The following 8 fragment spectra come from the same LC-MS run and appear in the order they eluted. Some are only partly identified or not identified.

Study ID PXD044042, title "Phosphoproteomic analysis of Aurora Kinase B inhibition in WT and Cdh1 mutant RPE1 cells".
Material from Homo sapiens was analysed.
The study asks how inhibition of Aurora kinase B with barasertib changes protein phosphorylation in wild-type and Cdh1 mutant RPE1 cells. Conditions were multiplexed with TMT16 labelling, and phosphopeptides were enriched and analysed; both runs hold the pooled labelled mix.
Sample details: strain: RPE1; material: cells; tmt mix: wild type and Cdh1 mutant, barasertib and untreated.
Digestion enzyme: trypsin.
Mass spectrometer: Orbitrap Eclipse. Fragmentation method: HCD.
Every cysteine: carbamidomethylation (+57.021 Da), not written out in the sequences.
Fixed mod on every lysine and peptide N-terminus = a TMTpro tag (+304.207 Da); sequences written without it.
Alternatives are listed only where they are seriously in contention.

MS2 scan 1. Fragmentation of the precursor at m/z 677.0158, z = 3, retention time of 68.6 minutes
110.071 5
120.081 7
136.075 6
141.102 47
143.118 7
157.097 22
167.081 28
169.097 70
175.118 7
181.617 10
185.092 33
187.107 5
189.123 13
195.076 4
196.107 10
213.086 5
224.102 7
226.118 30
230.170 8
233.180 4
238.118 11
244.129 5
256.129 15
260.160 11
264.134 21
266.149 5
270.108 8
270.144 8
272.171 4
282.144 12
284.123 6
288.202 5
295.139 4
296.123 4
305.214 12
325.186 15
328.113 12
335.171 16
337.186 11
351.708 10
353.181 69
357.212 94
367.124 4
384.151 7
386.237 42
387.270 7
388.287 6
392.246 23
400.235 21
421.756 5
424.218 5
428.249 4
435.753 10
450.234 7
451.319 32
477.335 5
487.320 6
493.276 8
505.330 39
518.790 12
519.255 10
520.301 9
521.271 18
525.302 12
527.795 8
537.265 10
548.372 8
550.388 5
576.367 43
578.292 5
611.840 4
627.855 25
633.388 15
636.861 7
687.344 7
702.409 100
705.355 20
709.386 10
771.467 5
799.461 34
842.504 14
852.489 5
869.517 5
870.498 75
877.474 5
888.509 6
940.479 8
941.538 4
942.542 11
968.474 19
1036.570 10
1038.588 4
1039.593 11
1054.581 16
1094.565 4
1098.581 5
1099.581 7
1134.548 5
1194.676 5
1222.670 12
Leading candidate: SLAGS(ph)PAPSPAPSPAPAGL
Match confidence: confident, 99%
Annotated peaks:
- 189.123: y_2+
- 226.118: int. PAG
- 238.118: int. APS-H2O
- 256.129: int. APS
- 260.160: y_3+
- 264.134: int. PSP-H2O
- 266.149: int. PAP
- 282.144: int. PSP
- 305.214: cleaved tag
- 337.186: int. PAPA
- 353.181: int. PAPS
- 357.212: y_4+
- 392.246: b_1+
- 428.249: y_5+
- 450.234: int. PAPSP
- 477.335: a_2+
- 487.320: b_2-H2O+
- 505.330: b_2+
- 521.271: int. PAPSPA
- 525.302: y_6+
- 537.265: int. PSPAPS
- 548.372: a_3+
- 576.367: b_3+
- 633.388: b_4+
- 702.409: b_5-H3PO4+
- 709.386: y_8+
- 799.461: b_6-H3PO4+
- 870.498: b_7-H3PO4+
- 877.474: y_10+
- 940.479: a_7+
- 968.474: b_7+
- 1054.581: b_9-H3PO4+
- 1134.548: b_9-H2O+
- 1222.670: b_11-H3PO4+

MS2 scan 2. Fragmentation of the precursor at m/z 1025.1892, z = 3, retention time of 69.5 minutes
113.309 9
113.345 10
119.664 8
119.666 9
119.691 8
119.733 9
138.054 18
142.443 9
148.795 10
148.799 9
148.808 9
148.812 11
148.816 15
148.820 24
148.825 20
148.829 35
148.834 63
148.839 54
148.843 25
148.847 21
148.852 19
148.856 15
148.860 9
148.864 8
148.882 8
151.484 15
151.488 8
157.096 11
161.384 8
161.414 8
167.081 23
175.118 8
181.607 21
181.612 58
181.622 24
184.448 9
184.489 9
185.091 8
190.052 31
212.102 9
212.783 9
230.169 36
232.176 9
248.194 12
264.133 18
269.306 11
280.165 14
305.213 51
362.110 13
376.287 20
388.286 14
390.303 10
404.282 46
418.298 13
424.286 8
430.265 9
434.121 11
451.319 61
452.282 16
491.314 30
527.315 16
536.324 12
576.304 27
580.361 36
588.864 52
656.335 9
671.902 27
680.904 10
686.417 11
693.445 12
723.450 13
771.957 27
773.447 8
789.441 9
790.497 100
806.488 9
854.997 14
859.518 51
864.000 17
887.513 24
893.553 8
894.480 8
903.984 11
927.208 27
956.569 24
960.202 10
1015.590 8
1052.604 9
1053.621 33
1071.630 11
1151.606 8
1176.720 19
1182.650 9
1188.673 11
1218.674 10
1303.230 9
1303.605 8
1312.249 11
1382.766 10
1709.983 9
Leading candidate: VSPSKS(ph)PSLSPS(ph)PPS(ph)PLEK
Match confidence: possible, 45%
Close rivals: VSPSKS(ph)PSLS(ph)PSPPS(ph)PLEK [possible, 40%]
Same sequence; the site is what is uncertain.
Annotated peaks under the best match:
- 305.213: cleaved tag
- 362.110: int. PS(ph)P
- 376.287: a_1+
- 404.282: b_1+
- 430.265: y_5-H3PO4++
- 451.319: y_1+
- 491.314: b_2+
- 527.315: y_7-H3PO4++
- 576.304: y_7++
- 580.361: y_2+
- 588.864: b_6-H3PO4++
- 680.904: b_8-H3PO4++
- 693.445: y_3+
- 790.497: y_4+
- 859.518: y_5-H3PO4+
- 956.569: y_6-H3PO4+
- 1053.621: y_7-H3PO4+
- 1151.606: y_7+
- 1176.720: b_6-H3PO4+
- 1303.605: b_18-NH3++

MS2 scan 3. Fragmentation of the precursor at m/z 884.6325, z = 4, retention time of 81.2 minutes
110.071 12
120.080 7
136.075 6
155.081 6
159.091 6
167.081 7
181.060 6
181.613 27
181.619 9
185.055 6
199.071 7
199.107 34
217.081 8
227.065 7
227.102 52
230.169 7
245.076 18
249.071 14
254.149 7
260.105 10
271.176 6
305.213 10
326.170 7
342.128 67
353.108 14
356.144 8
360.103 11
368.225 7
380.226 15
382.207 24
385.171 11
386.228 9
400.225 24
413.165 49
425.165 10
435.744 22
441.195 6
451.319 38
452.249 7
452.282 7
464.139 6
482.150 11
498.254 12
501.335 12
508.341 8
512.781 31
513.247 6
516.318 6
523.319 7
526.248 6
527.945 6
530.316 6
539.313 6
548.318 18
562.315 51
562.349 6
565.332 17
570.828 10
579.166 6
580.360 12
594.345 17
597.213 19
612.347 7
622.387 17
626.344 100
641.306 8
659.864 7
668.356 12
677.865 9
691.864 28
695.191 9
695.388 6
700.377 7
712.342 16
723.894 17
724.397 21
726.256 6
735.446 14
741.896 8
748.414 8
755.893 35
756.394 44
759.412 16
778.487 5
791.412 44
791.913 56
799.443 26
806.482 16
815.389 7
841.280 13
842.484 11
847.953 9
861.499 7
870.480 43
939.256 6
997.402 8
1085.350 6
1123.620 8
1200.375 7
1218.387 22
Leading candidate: M(ox)LPHAPGVQMQAIPEDAIPEES(ph)GDEDEDD
Match confidence: probable, 90%
Annotated peaks:
- 110.071: imm(H)
- 249.071: y_2+
- 254.149: int. PGV
- 305.213: cleaved tag
- 342.128: int. PED
- 356.144: int. PEE
- 360.103: y_3-H2O+
- 382.207: int. PGVQ
- 400.225: b_4++
- 413.165: int. PEDA
- 435.744: b_5++
- 452.249: b_1+
- 501.335: b_2-CH4SO+
- 512.781: b_7++
- 513.247: int. PGVQM
- 526.248: int. PEDAI
- 562.315: b_8++
- 565.332: b_2+
- 626.344: b_9++
- 641.306: int. PGVQMQ
- 691.864: b_10++
- 695.191: int. PEES(ph)GD
- 735.446: b_4-CH4SO+
- 755.893: b_11++
- 756.394: b_11++ 13C
- 791.412: b_12++
- 791.913: b_12++ 13C
- 799.443: b_4+
- 806.482: b_5-CH4SO+
- 842.484: a_5+
- 847.953: b_13++
- 870.480: b_5+
- 1123.620: b_8+
- 1218.387: y_11-H3PO4+

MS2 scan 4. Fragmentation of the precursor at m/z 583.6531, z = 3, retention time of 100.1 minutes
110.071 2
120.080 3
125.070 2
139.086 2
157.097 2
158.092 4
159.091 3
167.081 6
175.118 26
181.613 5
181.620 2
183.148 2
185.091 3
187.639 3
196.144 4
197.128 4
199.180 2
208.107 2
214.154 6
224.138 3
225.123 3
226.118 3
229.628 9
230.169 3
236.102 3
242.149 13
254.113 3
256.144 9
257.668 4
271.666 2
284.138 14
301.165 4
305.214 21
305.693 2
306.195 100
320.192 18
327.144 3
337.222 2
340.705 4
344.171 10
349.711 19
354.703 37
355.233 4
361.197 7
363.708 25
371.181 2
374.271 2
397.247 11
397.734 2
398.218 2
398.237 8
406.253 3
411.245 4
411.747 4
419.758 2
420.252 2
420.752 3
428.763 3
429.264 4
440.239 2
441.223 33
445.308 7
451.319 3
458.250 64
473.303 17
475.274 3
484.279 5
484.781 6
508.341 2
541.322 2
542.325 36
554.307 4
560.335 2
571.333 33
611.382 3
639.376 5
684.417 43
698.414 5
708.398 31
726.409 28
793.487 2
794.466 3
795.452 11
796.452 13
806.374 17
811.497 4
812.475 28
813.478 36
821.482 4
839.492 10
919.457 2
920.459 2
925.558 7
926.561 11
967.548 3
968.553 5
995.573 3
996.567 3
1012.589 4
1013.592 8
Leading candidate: PAS(ph)PSLQLLPWR
Match confidence: confident, 99%
Annotated peaks:
- 157.097: int. PS-CO
- 158.092: y_1-NH3+
- 159.091: imm(W)
- 167.081: int. PS-H2O
- 175.118: y_1+
- 185.091: int. PS
- 214.154: int. LQ-CO
- 229.628: y_3++
- 242.149: int. LQ
- 256.144: int. PW-CO
- 284.138: int. PW
- 305.214: cleaved tag
- 344.171: y_2-NH3+
- 355.233: int. LQL
- 361.197: y_2+
- 374.271: a_1+
- 440.239: y_3-H2O+
- 441.223: y_3-NH3+
- 445.308: a_2+
- 458.250: y_3+
- 473.303: b_2+
- 542.325: b_3-H3PO4+
- 554.307: y_4-NH3+
- 571.333: y_4+
- 639.376: b_4-H3PO4+
- 684.417: y_5+
- 726.409: b_5-H3PO4+
- 795.452: y_6-NH3+
- 806.374: b_5-H2O+
- 812.475: y_6+
- 839.492: b_6-H3PO4+
- 919.457: b_6-H2O+
- 920.459: b_6-H2O+ 13C
- 925.558: y_7+
- 967.548: b_7-H3PO4+
- 995.573: y_8-NH3+
- 1012.589: y_8+

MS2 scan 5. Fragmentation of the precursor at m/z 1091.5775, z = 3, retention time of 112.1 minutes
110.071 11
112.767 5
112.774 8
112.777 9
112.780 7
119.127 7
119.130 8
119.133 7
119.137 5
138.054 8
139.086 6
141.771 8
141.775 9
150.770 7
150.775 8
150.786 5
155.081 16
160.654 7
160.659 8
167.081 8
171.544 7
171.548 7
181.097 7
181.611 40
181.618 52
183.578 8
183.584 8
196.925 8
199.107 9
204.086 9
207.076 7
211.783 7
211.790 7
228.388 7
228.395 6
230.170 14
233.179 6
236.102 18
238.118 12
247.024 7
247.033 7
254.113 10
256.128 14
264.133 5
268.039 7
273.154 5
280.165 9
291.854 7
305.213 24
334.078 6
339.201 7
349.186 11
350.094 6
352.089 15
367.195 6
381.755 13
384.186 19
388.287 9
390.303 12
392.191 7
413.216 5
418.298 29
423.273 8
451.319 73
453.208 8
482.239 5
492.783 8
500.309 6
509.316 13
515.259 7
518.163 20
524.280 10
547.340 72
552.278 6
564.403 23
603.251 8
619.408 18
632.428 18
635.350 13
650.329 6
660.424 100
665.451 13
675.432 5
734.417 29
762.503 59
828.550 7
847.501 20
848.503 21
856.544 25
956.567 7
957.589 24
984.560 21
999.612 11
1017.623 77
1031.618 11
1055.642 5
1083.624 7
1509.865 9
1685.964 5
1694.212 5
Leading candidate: IEIPVTPTGQSVPS(ph)S(ph)PSIPGTPTLK at M+1
Match confidence: unlikely, 15%
Close rivals: IEIPVTPTGQS(ph)VPSS(ph)PSIPGTPTLK at M+1 [unlikely, 15%]; IEIPVTPTGQSVPSS(ph)PS(ph)IPGTPTLK at M+1 [unlikely, 15%]; IEIPVTPT(ph)GQSVPSS(ph)PSIPGTPTLK at M+1 [unlikely, 10%]
Same sequence; the site is what is uncertain.
Annotated peaks under the best match:
- 155.081: int. PG
- 181.097: int. TP-H2O
- 199.107: int. TP
- 238.118: int. PTG-H2O
- 256.128: int. PTG
- 305.213: cleaved tag
- 334.078: int. S(ph)PS-H2O
- 352.089: int. S(ph)PS
- 381.755: y_4++
- 384.186: int. PTGQ
- 390.303: a_1+
- 418.298: b_1+
- 423.273: y_5-H2O++
- 451.319: y_1+
- 500.309: y_7-H2O++
- 509.316: y_7++
- 547.340: b_2+
- 564.403: y_2+
- 632.428: a_3+
- 660.424: b_3+
- 665.451: y_3+
- 762.503: y_4+
- 828.550: a_5+
- 856.544: b_5+
- 957.589: b_6+
- 999.612: y_7-H2O+
- 1017.623: y_7+

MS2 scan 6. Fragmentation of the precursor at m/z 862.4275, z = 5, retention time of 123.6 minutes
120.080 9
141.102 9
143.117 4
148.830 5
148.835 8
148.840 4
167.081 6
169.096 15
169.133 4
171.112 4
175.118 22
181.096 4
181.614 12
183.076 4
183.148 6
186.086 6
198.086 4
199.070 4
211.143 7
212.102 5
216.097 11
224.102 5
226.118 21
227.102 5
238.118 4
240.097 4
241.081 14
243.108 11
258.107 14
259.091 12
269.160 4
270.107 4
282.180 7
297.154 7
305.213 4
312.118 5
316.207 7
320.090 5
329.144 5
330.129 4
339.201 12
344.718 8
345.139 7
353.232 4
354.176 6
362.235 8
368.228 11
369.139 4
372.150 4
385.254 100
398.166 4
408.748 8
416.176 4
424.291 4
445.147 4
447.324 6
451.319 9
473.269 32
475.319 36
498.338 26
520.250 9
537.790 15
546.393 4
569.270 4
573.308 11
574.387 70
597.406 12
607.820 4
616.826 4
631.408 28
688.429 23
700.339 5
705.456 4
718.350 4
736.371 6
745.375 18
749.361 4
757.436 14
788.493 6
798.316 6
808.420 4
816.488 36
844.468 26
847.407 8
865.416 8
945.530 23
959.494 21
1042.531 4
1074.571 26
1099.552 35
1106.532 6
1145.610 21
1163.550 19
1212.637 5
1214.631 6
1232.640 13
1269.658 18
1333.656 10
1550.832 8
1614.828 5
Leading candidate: GLVGGQEEASQEAGLPAGAGPS(ph)PTFPALGIGM(ox)DSCVIPLR at M+1
Match confidence: likely, 80%
Close rivals: GLVGGQEEASQEAGLPAGAGPSPT(ph)FPALGIGM(ox)DSCVIPLR at M+1 [unlikely, 20%]
Same sequence; the site is what is uncertain.
Annotated peaks under the best match:
- 120.080: imm(F)
- 141.102: int. PA-CO
- 143.117: int. GL-CO
- 169.096: int. PA
- 171.112: int. GL
- 175.118: y_1+
- 183.148: int. LP-CO
- 186.086: int. GQ
- 198.086: int. SQ-H2O
- 211.143: int. LP
- 216.097: int. SQ
- 226.118: int. PAG
- 240.097: int. QE-H2O
- 241.081: int. EE-H2O
- 243.108: int. GGQ
- 258.107: int. QE
- 259.091: int. EE
- 282.180: int. LPA
- 297.154: int. PAGA
- 305.213: cleaved tag
- 312.118: int. EEA-H2O
- 320.090: int. GM(ox)D
- 329.144: int. QEA
- 330.129: int. EEA
- 339.201: int. AGLP
- 345.139: int. SQE
- 354.176: int. PAGAG
- 362.235: b_1+
- 368.228: y_3-NH3+
- 372.150: int. GGQE
- 385.254: y_3+
- 416.176: int. EASQ
- 447.324: a_2+
- 475.319: b_2+
- 498.338: y_4+
- 546.393: a_3+
- 574.387: b_3+
- 597.406: y_5+
- 631.408: b_4+
- 688.429: b_5+
- 757.436: y_6+
- 788.493: a_6+
- 816.488: b_6+
- 844.468: y_7+
- 945.530: b_7+
- 959.494: y_8+
- 1042.531: y_9-CH4SO+
- 1074.571: b_8+
- 1099.552: y_10-CH4SO+
- 1106.532: y_9+
- 1145.610: b_9+
- 1163.550: y_10+
- 1212.637: y_11-CH4SO+
- 1214.631: b_10-H2O+
- 1232.640: b_10+
- 1269.658: y_12-CH4SO+
- 1333.656: y_12+
- 1550.832: y_15-CH4SO+
- 1614.828: y_15+

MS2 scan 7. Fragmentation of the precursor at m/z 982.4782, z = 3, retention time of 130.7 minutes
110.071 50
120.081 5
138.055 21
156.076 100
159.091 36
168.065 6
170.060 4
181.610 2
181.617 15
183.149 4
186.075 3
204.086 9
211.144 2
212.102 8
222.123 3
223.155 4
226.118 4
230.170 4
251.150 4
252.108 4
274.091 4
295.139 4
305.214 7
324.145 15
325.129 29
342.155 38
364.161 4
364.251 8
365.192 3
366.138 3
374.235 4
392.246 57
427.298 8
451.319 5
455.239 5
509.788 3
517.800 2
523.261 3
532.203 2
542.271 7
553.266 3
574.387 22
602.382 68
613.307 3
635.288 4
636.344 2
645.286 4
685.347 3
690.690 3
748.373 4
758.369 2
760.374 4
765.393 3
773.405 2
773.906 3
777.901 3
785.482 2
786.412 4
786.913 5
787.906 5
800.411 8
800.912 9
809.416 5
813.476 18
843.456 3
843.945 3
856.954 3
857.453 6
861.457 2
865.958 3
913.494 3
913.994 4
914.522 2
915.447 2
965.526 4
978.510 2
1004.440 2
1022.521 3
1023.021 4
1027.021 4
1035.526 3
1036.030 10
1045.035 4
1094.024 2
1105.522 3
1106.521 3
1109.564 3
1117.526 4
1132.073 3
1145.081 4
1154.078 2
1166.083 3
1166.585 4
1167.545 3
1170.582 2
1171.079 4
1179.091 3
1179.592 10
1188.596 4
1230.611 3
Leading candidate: SPLPNTS(ph)PQGTNHLIEDFASLWH
Match confidence: probable, 90%
Close rivals: SPLPNTSPQGT(ph)NHLIEDFASLWH [unlikely, 10%]
Same sequence; the site is what is uncertain.
Annotated peaks under the best match:
- 110.071: imm(H)
- 120.081: imm(F)
- 156.076: y_1+
- 159.091: imm(W)
- 183.149: int. PL-CO
- 211.144: int. PL
- 212.102: int. PN
- 223.155: int. HL-CO
- 226.118: int. PQ
- 251.150: int. HL
- 252.108: int. NH
- 305.214: cleaved tag
- 324.145: y_2-H2O+
- 342.155: y_2+
- 364.251: a_1+
- 365.192: int. NHL
- 392.246: b_1+
- 455.239: y_3+
- 542.271: y_4+
- 574.387: a_3+
- 602.382: b_3+
- 613.307: y_5+
- 635.288: int. PQGTNH
- 760.374: y_6+
- 785.482: a_5+
- 809.416: b_13-H3PO4++
- 813.476: b_5+
- 865.958: b_14-H3PO4++
- 914.522: b_6+
- 1004.440: y_8+
- 1117.526: y_9+
- 1230.611: y_10+

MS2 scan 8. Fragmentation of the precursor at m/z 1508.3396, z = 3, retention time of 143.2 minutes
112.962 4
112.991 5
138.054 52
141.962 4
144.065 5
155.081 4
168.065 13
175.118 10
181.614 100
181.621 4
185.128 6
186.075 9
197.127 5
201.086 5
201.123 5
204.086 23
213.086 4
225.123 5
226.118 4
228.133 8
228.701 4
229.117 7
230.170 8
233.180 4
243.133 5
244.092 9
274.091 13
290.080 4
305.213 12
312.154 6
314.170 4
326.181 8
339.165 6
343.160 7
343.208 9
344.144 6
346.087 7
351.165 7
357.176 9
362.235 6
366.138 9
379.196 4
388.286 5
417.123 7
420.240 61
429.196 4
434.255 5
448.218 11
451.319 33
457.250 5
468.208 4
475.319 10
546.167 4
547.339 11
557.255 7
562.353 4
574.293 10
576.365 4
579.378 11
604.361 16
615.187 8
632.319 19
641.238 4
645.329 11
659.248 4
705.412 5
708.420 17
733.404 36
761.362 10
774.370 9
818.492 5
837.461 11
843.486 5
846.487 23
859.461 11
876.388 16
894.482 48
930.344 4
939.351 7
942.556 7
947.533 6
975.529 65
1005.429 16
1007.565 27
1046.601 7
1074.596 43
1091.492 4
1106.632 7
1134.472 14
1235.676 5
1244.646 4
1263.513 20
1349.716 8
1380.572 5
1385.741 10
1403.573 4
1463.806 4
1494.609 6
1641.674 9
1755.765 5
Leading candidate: DPDEDEEEGT(ph)DEDDLEADDDLLAELNEVLGEEQK at M+1
Match confidence: probable, 90%
Annotated peaks:
- 305.213: cleaved tag
- 314.170: int. LEA
- 339.165: int. ELN-H2O
- 343.160: int. NEV
- 344.144: int. DDL
- 346.087: int. DDD
- 357.176: int. ELN
- 417.123: int. ADDD
- 420.240: b_1+
- 429.196: int. DLEA
- 451.319: y_1+
- 562.353: y_2-NH3+
- 579.378: y_2+
- 632.319: b_3+
- 708.420: y_3+
- 761.362: b_4+
- 837.461: y_4+
- 876.388: b_5+
- 894.482: y_5+
- 1005.429: b_6+
- 1007.565: y_6+
- 1106.632: y_7+
- 1134.472: b_7+
- 1235.676: y_8+
- 1263.513: b_8+
- 1349.716: y_9+
- 1403.573: b_10-H3PO4+